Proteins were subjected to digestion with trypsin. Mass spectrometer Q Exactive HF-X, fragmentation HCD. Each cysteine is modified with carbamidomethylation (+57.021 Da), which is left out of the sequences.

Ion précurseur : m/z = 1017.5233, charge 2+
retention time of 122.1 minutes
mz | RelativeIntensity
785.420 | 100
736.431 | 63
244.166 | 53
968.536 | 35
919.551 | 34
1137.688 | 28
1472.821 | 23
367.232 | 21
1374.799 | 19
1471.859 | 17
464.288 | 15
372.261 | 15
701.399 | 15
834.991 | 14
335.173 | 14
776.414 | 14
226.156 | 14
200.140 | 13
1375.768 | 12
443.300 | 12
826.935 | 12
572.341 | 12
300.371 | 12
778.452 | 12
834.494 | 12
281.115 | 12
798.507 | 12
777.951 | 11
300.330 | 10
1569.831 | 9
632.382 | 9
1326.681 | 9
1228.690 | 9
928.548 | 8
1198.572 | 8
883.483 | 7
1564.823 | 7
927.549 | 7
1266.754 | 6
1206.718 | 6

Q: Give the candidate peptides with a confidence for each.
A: {"GLLT[Phospho]PPAS[Phospho]PLELLEAKPK": "near certain, 99%"}

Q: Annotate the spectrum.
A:
int AK	200.140
y2-H2O	226.156
y2	244.166
b4-H3PO4	367.232
y3	372.261
y4	443.300
b5-H3PO4	464.288
y5	572.341
b7-H3PO4	632.382
y14-H3PO4++	736.431
y14-H2O++	776.414
y14++	785.420
y7	798.507
y15-H3PO4++	826.935
y16-H3PO4++	883.483
y8	927.549
p-H3PO4++	968.536
y10	1137.688
y11-H3PO4	1206.718
y13-H3PO4	1374.799
y14-H3PO4	1471.859
y14	1569.831

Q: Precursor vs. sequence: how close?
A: Error +3.4 ppm vs. calculated m/z 1017.5198.